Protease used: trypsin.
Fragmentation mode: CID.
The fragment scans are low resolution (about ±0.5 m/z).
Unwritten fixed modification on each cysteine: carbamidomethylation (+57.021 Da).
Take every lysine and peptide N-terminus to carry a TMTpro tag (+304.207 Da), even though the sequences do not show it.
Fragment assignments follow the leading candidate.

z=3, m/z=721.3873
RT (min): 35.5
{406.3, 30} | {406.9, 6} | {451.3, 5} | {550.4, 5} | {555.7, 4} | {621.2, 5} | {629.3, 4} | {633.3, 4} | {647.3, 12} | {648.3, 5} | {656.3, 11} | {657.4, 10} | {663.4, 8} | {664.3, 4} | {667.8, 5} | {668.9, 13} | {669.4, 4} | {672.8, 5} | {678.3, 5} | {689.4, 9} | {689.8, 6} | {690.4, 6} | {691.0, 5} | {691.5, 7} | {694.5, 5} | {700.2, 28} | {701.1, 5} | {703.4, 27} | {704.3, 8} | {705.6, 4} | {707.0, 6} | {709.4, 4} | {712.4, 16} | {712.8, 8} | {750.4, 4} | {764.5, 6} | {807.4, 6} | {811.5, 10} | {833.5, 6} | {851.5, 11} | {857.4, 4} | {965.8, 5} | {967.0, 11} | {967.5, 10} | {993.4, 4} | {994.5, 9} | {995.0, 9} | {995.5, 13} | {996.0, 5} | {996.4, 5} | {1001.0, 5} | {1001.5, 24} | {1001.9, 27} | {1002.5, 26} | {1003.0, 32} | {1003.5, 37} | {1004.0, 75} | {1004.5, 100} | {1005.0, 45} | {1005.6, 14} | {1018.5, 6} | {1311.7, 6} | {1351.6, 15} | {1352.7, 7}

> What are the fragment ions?
y4 at 811.5, y4 2+ at 406.3, y8 at 1311.7, y8 2+ at 656.3, y9 2+ +S at 700.2, y12 2+ +TLT at 857.4, b3 +GST at 550.4, b4 +L at 663.4, b5 +T at 764.5, b6 +S at 851.5, b10 at 1351.6, b13 2+ +FGK at 994.5, b6-H2O at 833.5, y3-NH3 or y8-H2O 2+ at 647.3, b10 M+1 at 1352.7

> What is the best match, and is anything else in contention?
GSTLTSPCQDFGKR
Match probability: 99%
Other contenders: nothing close

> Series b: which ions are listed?
b3, b4, b5, b6, b10 and b13.

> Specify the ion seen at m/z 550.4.
m/z 550.4 is labelled b3, which refers to the first 3 residues (GST), charge 1+.

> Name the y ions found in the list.
y4, y8, y9 and y12.